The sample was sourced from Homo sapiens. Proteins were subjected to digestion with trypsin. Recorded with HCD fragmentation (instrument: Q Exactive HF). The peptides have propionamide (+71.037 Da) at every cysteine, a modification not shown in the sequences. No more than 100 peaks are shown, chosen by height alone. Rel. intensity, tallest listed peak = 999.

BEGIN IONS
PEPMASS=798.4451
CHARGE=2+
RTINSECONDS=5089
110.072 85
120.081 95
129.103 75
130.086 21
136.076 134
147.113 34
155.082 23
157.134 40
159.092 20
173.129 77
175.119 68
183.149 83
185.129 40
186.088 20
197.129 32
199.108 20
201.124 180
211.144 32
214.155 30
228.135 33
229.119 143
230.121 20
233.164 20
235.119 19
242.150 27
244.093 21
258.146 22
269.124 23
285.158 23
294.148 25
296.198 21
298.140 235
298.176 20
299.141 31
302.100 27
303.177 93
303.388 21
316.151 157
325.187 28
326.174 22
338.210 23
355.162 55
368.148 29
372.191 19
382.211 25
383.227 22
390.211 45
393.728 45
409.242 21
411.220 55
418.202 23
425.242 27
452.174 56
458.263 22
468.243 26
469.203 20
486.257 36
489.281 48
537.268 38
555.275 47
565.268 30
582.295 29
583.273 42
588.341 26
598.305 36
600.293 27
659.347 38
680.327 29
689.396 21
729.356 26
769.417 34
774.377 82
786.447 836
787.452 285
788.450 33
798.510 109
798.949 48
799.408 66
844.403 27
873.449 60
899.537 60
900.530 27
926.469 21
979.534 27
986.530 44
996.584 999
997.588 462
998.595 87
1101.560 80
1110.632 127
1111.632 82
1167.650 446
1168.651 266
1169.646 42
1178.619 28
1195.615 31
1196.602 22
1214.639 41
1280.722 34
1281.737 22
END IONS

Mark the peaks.
- 996.584: y10
- 786.447: y8
- 997.588: y10 M+1
- 1167.650: y12
- 787.452: y8 M+1
- 1168.651: y12 M+1
- 298.140: b3-H2O
- 201.124: a2
- 316.151: b3
- 229.119: b2
- 1110.632: y11
- 303.177: y3
- 998.595: y10 M+2
- 183.149: int. PI-CO
- 1111.632: y11 M+1
- 175.119: y1
- 899.537: y9
- 411.220: b4-H2O
- 489.281: y5
- 393.728: y8^2
- 390.211: y4
- 583.273: b6-NH3
- 1169.646: y12 M+2
- 486.257: b5
- 769.417: y8-NH3
- 1280.722: y13
- 788.450: y8 M+2
- 211.144: int. PI
- 299.141: b3-H2O M+1
- 582.295: b6-H2O
- 680.327: b7-NH3
- 325.187: int. NPI
- 600.293: b6
- 468.243: b5-H2O
- 588.341: y6
- 382.211: int. IGNP
- 285.158: int. IGN
- 269.124: int. GNP
- 458.263: a5
- 258.146: int. SIG
- 689.396: y7
- 409.242: int. PIPT
- 230.121: b2 M+1
- 199.108: int. PT
- 298.176: int. PTV
- 372.191: int. SIGN

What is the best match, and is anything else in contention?
DLSIGNPIPTVVSGAR (99%)

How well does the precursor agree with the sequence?
Since the calculated m/z is 798.4412, the error works out to +4.9 ppm.

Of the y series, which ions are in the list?
y1, y3, y4, y5, y6, y7, y8, y9, y10, y11, y12 and y13.

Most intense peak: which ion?
What appears at m/z 996.584 is y10, namely the last 10 residues (PIPTVVSGAR), charge 1+.

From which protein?
SR-related and CTD-associated factor 4 (SCAF4, O95104), residues 778 to 793.